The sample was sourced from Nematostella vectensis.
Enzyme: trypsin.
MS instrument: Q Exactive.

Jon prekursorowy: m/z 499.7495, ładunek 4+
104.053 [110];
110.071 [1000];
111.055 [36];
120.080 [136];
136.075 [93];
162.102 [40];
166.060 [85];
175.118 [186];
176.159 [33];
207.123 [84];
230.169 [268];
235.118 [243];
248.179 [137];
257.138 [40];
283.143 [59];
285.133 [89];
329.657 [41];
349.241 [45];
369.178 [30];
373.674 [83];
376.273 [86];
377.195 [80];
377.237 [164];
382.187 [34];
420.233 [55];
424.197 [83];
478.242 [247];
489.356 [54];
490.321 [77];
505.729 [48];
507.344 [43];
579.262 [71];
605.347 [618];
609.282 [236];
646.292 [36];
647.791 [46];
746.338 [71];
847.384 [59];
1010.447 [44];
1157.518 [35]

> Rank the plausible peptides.
1. (+229.16)-FLDPHFYTHMTMAR (prob. 99%)

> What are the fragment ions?
104.053 -> imm(M) | 110.071 -> imm(H) | 120.080 -> imm(F) | 136.075 -> imm(Y) | 175.118 -> y1+ | 207.123 -> int PH-CO | 230.169 -> tag ion | 235.118 -> int PH | 257.138 -> int HF-CO | 285.133 -> int HF | 349.241 -> a1+ | 373.674 -> y6++ | 377.195 -> y3+ | 377.237 -> b1+ | 382.187 -> int PHF | 420.233 -> b5++ | 424.197 -> y7++ | 478.242 -> y4+ | 490.321 -> b2+ | 505.729 -> y8++ | 579.262 -> y9++ | 605.347 -> b3+ | 609.282 -> y5+ | 646.292 -> int PHFYT | 647.791 -> y10++ | 746.338 -> y6+ | 847.384 -> y7+ | 1010.447 -> y8+ | 1157.518 -> y9+

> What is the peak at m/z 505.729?
m/z 505.729: y8++, the last 8 residues (YTHMTMAR), charge 2+.